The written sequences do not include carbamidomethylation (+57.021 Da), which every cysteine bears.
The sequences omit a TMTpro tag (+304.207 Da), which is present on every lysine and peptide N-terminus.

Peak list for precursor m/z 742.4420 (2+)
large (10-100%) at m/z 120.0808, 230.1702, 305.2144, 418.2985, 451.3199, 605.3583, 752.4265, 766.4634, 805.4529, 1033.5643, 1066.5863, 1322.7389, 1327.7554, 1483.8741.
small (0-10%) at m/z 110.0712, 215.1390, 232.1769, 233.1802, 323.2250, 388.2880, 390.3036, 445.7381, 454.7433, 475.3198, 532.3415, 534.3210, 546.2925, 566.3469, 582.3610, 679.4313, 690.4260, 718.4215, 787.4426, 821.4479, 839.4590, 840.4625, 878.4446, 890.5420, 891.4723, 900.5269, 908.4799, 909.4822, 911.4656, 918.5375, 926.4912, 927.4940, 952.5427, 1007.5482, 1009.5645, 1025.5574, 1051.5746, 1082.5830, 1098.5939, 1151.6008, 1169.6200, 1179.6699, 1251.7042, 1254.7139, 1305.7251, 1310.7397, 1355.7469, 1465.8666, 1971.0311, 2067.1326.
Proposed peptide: LGGWSLDK
Est. probability: 99%
Modifications: only the fixed ones; Molecular formula: C56[13C]14H112N12[15N]4O18; Precursor error: +0.2 ppm
Fragment assignments:
  451.3199 y1
  566.3469 y2
  679.4313 y3
  766.4634 y4
  952.5427 y5
  1009.5645 y6
  1066.5863 y7
  418.2985 b1
  475.3198 b2
  532.3415 b3
  718.4215 b4
  805.4529 b5
  918.5375 b6
  1033.5643 b7
  787.4426 b5-H2O
  900.5269 b6-H2O
  390.3036 a1
  690.4260 a4
  890.5420 a6
  1483.8741 precursor
  305.2144 tag ion

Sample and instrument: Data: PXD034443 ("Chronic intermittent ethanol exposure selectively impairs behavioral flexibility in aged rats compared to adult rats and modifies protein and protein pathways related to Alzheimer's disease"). The origin of the sample is Rattus norvegicus. Sample conditions: material: hippocampus; time: young adult (8 weeks old at start); tmt mix: ethanol gavage and water gavage rats; fraction: 15. Digestion: trypsin. What were the spectra measured on? Q Exactive HF.